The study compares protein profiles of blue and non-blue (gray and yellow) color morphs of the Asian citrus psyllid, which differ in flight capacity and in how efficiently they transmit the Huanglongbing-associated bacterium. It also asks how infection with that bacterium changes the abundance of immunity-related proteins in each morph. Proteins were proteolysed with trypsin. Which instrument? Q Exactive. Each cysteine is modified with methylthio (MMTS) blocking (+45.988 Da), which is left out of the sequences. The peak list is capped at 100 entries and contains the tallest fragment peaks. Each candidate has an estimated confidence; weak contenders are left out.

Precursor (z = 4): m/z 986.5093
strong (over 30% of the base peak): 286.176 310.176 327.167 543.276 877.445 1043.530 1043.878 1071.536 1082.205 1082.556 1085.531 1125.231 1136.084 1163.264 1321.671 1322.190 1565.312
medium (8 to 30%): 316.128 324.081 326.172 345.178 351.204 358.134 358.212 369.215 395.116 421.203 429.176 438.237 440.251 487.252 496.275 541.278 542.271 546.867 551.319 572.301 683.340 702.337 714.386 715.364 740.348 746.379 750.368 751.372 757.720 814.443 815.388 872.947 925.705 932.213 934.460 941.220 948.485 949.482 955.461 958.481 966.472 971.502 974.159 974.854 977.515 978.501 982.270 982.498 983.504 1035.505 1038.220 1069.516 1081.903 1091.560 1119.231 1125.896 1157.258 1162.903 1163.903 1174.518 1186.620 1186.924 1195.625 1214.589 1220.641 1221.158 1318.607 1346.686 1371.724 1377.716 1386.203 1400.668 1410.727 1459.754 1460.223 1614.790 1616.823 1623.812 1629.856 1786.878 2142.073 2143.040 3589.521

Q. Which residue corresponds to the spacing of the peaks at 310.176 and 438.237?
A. A difference of 128.061 is observed; it matches glutamine (Q), residue mass 128.059.

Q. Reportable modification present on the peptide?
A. Nope.

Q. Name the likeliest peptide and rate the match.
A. IATTANQDPLFETTGLKPLFGIDVWEHAYYLQYK [firm]

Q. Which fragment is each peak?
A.
- b3, 286.18
- y2, 310.18
- internal-DPL, 326.17
- internal-ATTA, 345.18
- internal-NQD, 358.13
- internal-PLF, 358.21
- b4-H2O, 369.22
- y3-NH3, 421.20
- internal-ANQD, 429.18
- y3, 438.24
- b5-H2O, 440.25
- internal-PLFE, 487.25
- y8++, 543.28
- y4, 551.32
- b6, 572.30
- b7-NH3, 683.34
- y5, 714.39
- y11++, 750.37
- b8, 815.39
- y6, 877.45
- y7, 948.49
- y7 iso1, 949.48
- y15++, 966.47
- y26+++, 1043.53
- y17++, 1071.54
- y27+++, 1081.90
- y8, 1085.53
- y9, 1214.59
- y20++, 1220.64
- y22++, 1321.67
- y23-NH3++, 1377.72
- y23++, 1386.20
- y10, 1400.67
- y24++, 1459.75
- y17, 2142.07